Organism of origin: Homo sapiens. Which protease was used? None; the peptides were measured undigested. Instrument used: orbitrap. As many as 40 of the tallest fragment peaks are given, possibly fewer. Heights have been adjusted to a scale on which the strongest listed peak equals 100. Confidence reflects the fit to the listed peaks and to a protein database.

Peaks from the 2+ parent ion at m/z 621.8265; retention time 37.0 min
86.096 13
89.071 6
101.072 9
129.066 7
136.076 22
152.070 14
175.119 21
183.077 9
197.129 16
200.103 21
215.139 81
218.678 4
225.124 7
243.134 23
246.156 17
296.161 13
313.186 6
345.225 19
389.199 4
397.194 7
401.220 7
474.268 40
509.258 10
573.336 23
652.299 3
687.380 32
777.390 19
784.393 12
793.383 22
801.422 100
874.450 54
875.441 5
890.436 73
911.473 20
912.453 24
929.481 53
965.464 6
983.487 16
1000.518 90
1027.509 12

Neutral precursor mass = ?
By the relation M = (m/z − 1.00728) × 2, M is 1241.638 Da.

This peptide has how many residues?
Length: 11 residues.

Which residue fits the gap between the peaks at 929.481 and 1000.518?
Peak-to-peak difference 71.037; matches alanine (A), residue mass 71.037.

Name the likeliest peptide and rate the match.
EIAQNNVEVAR
Assignment confidence: confident, 99%
Other contenders: -

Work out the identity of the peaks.
y1+ (175.119) | y2+ (246.156) | y3+ (345.225) | y4+ (474.268) | y5+ (573.336) | y6+ (687.380) | y7+ (801.422) | y8+ (929.481) | y9+ (1000.518) | b2+ (243.134) | y7-NH3+ (784.393) | y8-H2O+ (911.473) | y8-NH3+ (912.453) | y9-NH3+ (983.487) | b2-H2O+ (225.124) | b3-H2O+ (296.161) | a2+ (215.139) | internal AQ (200.103) | internal IAQ (313.186) | immonium L/I (86.096) | immonium Q (101.072)

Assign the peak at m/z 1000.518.
That's y9+ at m/z 1000.518, in other words the last 9 residues (AQNNVEVAR), charge 1+.

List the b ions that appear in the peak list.
b2.

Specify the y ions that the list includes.
y1, y2, y3, y4, y5, y6, y7, y8 and y9.

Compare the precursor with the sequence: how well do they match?
Using the theoretical m/z of 621.8255, one obtains an error of +1.6 ppm.